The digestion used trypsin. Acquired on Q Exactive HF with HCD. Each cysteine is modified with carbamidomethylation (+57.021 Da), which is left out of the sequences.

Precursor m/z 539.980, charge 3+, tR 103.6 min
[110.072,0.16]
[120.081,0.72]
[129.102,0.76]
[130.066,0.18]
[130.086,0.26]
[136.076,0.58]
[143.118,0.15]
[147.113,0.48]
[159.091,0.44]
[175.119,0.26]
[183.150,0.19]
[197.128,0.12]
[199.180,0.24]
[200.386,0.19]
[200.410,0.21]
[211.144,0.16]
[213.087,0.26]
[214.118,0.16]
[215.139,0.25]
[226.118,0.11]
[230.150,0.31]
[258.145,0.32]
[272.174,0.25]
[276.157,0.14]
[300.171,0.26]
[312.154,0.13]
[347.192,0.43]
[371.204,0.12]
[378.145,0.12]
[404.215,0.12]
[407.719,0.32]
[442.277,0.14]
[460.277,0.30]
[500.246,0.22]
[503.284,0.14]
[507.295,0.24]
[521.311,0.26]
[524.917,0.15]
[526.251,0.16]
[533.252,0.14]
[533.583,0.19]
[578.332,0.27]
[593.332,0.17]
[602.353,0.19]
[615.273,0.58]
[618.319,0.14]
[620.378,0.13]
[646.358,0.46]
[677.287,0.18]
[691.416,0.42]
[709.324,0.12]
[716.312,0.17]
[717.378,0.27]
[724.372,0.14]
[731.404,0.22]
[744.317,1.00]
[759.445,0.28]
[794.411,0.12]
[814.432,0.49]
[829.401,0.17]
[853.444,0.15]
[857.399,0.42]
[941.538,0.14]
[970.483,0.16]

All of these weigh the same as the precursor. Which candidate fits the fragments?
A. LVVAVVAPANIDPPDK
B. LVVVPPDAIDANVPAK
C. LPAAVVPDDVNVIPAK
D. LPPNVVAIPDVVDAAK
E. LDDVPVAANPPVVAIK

D, that is, LPPNVVAIPDVVDAAK. Matched b and y ions per candidate: 1 for A, 1 for B, 2 for C, 11 for D and 1 for E.

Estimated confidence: 0.99
Identified fragments: y1-H2O (129.10), y8 (814.43), y1 (147.11), b7 (691.42), y8(2+) (407.72), y7 (717.38), internal PPNVVA (578.33), y1-NH3 (130.09), b5 (521.31), internal PPNVV (507.30), a2 (183.15), y6 (602.35), b2 (211.14), internal PDVVD (526.25), y5 (503.28), b6 (620.38), internal PDV (312.15), y4 (404.22)